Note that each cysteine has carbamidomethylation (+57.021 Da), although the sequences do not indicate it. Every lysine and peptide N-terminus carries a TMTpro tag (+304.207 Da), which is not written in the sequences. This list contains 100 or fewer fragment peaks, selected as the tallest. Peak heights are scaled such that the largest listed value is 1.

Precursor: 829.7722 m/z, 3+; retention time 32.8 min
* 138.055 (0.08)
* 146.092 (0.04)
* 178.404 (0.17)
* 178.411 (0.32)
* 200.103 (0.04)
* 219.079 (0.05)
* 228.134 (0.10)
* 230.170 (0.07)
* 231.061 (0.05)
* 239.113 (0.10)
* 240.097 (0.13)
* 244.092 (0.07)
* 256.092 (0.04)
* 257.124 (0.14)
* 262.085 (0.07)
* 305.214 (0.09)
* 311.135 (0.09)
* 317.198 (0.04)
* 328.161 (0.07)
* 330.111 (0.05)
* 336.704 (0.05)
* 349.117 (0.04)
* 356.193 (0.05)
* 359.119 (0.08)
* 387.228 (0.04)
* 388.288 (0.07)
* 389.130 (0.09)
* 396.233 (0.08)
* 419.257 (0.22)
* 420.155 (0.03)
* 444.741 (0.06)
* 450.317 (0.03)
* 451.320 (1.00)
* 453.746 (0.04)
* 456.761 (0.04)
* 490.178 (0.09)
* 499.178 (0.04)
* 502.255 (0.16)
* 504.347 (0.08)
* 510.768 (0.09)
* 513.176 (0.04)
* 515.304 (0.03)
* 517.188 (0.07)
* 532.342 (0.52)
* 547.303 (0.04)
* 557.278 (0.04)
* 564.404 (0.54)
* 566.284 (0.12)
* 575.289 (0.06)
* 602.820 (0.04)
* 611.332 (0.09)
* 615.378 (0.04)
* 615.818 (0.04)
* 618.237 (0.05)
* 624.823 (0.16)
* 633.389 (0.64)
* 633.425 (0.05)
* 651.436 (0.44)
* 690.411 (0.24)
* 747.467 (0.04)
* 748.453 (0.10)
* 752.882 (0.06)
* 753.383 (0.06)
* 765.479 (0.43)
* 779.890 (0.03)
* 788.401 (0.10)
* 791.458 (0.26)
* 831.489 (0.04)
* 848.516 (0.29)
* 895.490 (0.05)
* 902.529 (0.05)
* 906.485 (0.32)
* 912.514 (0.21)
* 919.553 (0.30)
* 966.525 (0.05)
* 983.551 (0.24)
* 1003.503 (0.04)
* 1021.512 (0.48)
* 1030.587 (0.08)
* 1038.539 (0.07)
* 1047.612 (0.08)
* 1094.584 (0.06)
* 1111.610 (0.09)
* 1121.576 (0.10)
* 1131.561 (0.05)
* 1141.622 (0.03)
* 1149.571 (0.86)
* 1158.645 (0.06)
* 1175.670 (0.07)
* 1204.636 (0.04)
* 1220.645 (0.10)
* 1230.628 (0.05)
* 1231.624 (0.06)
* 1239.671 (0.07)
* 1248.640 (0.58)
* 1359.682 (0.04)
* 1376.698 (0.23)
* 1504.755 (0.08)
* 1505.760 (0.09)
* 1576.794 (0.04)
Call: NITGTDDQVQQAM[Oxidation]NSLK
Probability: 0.99
Formula: C91[13C]14H177N25[15N]4O37S | Calculated monoisotopic mass: 2486.2932 Da | Error: +0.6 ppm | Bonds covered: 16 of 16 | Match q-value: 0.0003 | Taxon: Homo sapiens
Fragment matches: y1 at 451.32, y2 at 564.40, y3 at 651.44, y4 at 765.48, y5 at 912.51, y5(2+) at 456.76, y6 at 983.55, y7 at 1111.61, y8 at 1239.67, b1 at 419.26, b2 at 532.34, b3 at 633.39, b4 at 690.41, b5 at 791.46, b6 at 906.49, b7 at 1021.51, b8 at 1149.57, b9 at 1248.64, b10 at 1376.70, b11 at 1504.76, y3-H2O at 633.43, y4-H2O at 747.47, y4-NH3 at 748.45, y5-CH4SO at 848.52, y5-NH3 at 895.49, y6-CH4SO at 919.55, y6-NH3 at 966.53, y7-CH4SO at 1047.61, y7-NH3 at 1094.58, y7-H2O(2+) at 547.30, y8-CH4SO at 1175.67, y8-H2O(2+) at 611.33, b3-H2O at 615.38, b7-H2O at 1003.50, b8-H2O at 1131.56, b9-H2O at 1230.63, b10-NH3 at 1359.68, a2 at 504.35, a8 at 1121.58, a9 at 1220.65, internal-QA at 200.10, internal-AM[Oxidation] at 219.08, internal-QV at 228.13, internal-DD at 231.06, internal-DQ at 244.09, internal-QQ at 257.12, internal-M[Oxidation]N at 262.09, internal-QQA at 328.16, internal-M[Oxidation]NS at 349.12, internal-QVQ at 356.19, internal-DDQ at 359.12, internal-GTDD at 389.13, internal-AM[Oxidation]NS at 420.16, whole tag at 305.21, b9-H2O M+1 at 1231.62, b11 M+1 at 1505.76

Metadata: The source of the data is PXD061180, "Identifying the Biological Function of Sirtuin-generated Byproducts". The biological material was derived from Homo sapiens. Recorded for this sample: strain: HCT116; material: cell lysate; extract: soluble fraction after 48-58 °C heat gradient; multiplexed treatments: water control, O-acetyl-ADP-ribose, ADP-ribose, nicotinamide, NAD, AMP (1 mM each). The proteins had been digested by trypsin. The fragmentation method was HCD, and the measurements were made on Orbitrap Fusion Lumos.